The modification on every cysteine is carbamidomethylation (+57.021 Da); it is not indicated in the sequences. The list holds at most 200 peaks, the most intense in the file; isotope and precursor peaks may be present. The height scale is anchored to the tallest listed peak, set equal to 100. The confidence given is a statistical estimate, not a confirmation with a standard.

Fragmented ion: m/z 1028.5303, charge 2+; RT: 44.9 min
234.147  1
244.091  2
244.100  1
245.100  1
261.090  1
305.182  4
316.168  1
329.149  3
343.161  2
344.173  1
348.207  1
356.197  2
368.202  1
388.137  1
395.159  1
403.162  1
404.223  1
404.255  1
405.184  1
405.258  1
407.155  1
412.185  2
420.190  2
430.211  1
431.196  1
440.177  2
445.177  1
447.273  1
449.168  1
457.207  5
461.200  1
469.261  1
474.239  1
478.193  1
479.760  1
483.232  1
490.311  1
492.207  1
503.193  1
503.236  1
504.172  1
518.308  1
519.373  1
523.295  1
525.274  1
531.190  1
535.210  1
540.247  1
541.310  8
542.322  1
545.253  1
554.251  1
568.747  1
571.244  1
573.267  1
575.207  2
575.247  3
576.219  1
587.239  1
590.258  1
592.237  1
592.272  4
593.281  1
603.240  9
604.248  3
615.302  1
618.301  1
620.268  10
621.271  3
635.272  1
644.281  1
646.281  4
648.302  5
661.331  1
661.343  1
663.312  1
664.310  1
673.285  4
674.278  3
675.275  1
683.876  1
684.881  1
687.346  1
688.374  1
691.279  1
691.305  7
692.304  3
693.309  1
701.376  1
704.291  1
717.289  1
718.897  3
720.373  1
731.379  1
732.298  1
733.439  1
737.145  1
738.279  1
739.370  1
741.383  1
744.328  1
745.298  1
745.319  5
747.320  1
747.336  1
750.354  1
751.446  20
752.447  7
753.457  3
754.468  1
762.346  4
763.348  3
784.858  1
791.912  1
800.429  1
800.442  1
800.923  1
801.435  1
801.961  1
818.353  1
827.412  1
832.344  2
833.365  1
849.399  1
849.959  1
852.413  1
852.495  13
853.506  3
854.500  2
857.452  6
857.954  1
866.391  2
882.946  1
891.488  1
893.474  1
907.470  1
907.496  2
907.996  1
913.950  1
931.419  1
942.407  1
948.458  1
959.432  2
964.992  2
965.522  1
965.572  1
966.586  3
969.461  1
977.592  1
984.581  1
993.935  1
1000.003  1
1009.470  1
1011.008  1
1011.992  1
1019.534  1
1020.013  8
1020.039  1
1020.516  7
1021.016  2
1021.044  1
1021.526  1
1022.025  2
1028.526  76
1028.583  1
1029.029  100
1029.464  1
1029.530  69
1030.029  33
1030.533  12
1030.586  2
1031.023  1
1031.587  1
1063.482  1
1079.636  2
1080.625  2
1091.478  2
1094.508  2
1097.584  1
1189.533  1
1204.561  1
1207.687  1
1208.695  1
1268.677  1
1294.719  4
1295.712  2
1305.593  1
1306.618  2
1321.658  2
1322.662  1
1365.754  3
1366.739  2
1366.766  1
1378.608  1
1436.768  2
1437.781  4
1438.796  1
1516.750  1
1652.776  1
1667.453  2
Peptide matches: {"GADVNYAASQNITPLHVASK": "near certain"}
Molecular formula: C89H142N26O30 | Monoisotopic mass: 2055.0385 Da | Intensity explained: 73% | Observed mass: 2055.046 Da | Stretches of unproven order: A2-D3, P14-L15, S19-K20
Labelled peaks: 234.147 y2+, 305.182 y3+, 404.255 y4+, 541.310 y5+, 751.446 y7+, 852.495 y8+, 965.572 y9+, 1079.636 y10+, 1207.687 y11+, 1294.719 y12+, 1365.754 y13+, 1436.768 y14+, 718.897 y14++, 800.442 y15++, 857.452 y16++, 1000.003 y19++, 244.091 b3+, 343.161 b4+, 457.207 b5+, 620.268 b6+, 691.305 b7+, 762.346 b8+, 1091.478 b11+, 1204.561 b12+, 1305.593 b13+, 523.295 y5-H2O+, 733.439 y7-H2O+, 791.912 y15-NH3++, 440.177 b5-NH3+, 603.240 b6-NH3+, 673.285 b7-H2O+, 674.278 b7-NH3+, 744.328 b8-H2O+, 745.319 b8-NH3+, 832.344 b9-NH3+, 959.432 b10-H2O+, 592.272 a6+, 663.312 a7+, 1063.482 a11+, 1019.534 parent-H2O++, 1020.013 parent-NH3++, 1028.526 parent++, 420.190 int NYAA, 447.273 int PLHV, 492.207 int DVNY, 518.308 int PLHVA, 593.281 a6+ M+1, 604.248 b6-NH3+ M+1, 621.271 b6+ M+1, 664.310 a7+ M+1, 675.275 b7-NH3+ M+1, 692.304 b7+ M+1, 693.309 b7+ M+2, 752.447 y7+ M+1, 753.457 y7+ M+2, 763.348 b8+ M+1, 857.954 y16++ M+1, 1020.039 parent-H2O++ M+1, 1020.516 parent-NH3++ M+1, 1021.016 parent-NH3++ M+2, 1021.526 parent-NH3++ M+3, 1029.029 parent++ M+1, 1029.530 parent++ M+2, 1030.029 parent++ M+3, 1208.695 y11+ M+1, 1295.712 y12+ M+1, 1366.766 y13+ M+1

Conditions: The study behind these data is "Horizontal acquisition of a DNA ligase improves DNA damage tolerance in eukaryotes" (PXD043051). The sample derives from Adineta vaga. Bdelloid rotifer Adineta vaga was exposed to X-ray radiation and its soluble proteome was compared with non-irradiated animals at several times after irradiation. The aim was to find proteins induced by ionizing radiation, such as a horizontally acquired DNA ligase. Sample details: material: whole animal soluble protein extract. The digestion used trypsin. Measurements were performed with timsTOF Pro as the instrument.